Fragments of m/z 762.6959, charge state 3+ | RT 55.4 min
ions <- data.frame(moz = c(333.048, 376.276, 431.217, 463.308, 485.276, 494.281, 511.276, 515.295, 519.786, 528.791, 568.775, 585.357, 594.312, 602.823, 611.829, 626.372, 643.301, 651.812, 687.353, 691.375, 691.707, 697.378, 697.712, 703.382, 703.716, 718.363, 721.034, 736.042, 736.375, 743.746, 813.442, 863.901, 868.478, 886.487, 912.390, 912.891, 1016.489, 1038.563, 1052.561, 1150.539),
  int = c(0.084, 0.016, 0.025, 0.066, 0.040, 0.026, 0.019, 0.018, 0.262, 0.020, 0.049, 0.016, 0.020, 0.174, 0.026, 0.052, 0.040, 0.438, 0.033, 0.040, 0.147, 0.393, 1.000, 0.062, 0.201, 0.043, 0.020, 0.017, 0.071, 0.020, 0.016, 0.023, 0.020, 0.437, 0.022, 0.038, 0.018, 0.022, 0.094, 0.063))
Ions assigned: 376.276 -> y1, 463.308 -> y2, 485.276 -> b6^2, 519.786 -> b7-H3PO4^2, 568.775 -> b7^2, 585.357 -> b3, 626.372 -> y3, 651.812 -> b9-H3PO4^2, 813.442 -> b5, 868.478 -> y5-H2O, 886.487 -> y5, 912.390 -> b12^2, 912.891 -> b12^2 M+1, 1038.563 -> b7-H3PO4, 1052.561 -> y7-H3PO4, 1150.539 -> y7
Sequence: [+229.1629]-NIQNNRS[+79.9663]PS[+79.9663]PYYSK[+229.1629]
How sure: 0.99
Mods: a TMT 6/10/11-plex tag on the N-terminus, phosphorylation on S7, phosphorylation on S9 and a TMT 6/10/11-plex tag on K14; Precursor error: +0.4 ppm; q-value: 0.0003; Source protein: Uncharacterized protein (PF3D7_1305900, Q8IEQ6); Species: Plasmodium falciparum

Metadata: The analysed material came from Plasmodium falciparum 3D7. The enzyme used for digestion was trypsin. Note that the data were acquired on Orbitrap Eclipse with CID fragmentation.